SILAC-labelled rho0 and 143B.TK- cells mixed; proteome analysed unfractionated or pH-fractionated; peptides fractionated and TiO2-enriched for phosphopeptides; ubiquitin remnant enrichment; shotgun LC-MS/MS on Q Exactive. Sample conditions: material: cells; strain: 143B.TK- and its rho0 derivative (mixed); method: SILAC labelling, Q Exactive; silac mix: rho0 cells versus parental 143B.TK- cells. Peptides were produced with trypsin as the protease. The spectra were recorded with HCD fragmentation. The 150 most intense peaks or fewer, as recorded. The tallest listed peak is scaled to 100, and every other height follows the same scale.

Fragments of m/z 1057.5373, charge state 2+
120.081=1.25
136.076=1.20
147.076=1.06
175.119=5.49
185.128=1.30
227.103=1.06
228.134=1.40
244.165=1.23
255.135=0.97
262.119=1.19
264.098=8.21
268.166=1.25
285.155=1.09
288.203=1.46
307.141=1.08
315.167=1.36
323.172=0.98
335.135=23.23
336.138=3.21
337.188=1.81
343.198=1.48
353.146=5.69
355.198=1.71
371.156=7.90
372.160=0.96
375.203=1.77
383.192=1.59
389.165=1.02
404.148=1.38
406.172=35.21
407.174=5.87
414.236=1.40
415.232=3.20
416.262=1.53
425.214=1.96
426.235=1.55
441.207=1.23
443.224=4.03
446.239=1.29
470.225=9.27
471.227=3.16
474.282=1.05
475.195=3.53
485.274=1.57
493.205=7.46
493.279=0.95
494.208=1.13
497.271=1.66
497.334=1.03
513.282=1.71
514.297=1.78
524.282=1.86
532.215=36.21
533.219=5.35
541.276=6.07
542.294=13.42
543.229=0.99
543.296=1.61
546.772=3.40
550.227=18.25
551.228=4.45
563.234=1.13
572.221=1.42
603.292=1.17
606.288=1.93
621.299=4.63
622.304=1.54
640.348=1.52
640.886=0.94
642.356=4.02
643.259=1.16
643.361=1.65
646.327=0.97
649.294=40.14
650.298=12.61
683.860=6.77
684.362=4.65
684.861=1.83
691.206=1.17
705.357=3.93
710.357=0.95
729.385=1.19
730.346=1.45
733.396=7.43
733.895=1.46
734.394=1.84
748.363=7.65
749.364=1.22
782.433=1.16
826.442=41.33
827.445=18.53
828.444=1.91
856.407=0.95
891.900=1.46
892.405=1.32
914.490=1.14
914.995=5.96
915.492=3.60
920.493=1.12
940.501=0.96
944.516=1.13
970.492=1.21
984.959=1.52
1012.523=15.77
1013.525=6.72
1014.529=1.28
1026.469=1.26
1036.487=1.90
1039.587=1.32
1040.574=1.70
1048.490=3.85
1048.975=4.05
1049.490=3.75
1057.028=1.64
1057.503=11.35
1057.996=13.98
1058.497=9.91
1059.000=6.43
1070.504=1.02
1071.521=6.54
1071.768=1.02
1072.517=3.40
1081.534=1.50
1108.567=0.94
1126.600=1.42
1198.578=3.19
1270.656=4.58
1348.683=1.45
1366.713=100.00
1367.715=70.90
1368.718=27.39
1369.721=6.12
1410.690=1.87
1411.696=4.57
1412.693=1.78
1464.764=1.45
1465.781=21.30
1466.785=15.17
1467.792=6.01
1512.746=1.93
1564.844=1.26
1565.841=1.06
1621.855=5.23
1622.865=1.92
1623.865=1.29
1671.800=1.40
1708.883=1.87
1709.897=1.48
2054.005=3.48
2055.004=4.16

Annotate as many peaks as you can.
175.119 = y1+, 288.203 = y2+, 416.262 = y3+, 642.356 = y5+, 729.385 = y6+, 826.442 = y7+, 1012.523 = y8+, 1366.713 = y12+, 683.860 = y12++, 1465.781 = y13+, 733.396 = y13++, 1564.844 = y14+, 264.098 = b2+, 335.135 = b3+, 406.172 = b4+, 493.205 = b5+, 550.227 = b6+, 649.294 = b7+, 748.363 = b8+, 475.195 = b5-H2O+, 532.215 = b6-H2O+, 730.346 = b8-H2O+, 307.141 = a3+, 621.299 = a7+, 227.103 = PE internal, 315.167 = ASGV internal, 343.198 = SGVV internal, 355.198 = PGSL internal, 541.276 = PGSLW internal, 136.076 = Y immonium, 336.138 = b3+ iso1, 407.174 = b4+ iso1, 494.208 = b5+ iso1, 533.219 = b6-H2O+ iso1, 551.228 = b6+ iso1, 622.304 = a7+ iso1, 643.361 = y5+ iso1, 650.298 = b7+ iso1, 684.362 = y12++ iso1, 684.861 = y12++ iso2, 733.895 = y13++ iso1, 734.394 = y13++ iso2, 749.364 = b8+ iso1, 827.445 = y7+ iso1, 828.444 = y7+ iso2, 1013.525 = y8+ iso1, 1014.529 = y8+ iso2, 1367.715 = y12+ iso1, 1368.718 = y12+ iso2, 1369.721 = y12+ iso3, 1466.785 = y13+ iso1, 1467.792 = y13+ iso2, 1565.841 = y14+ iso1

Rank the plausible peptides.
{"[Carbamyl]-YGAASGVVPGSLWPSPEQLR": "very strong"}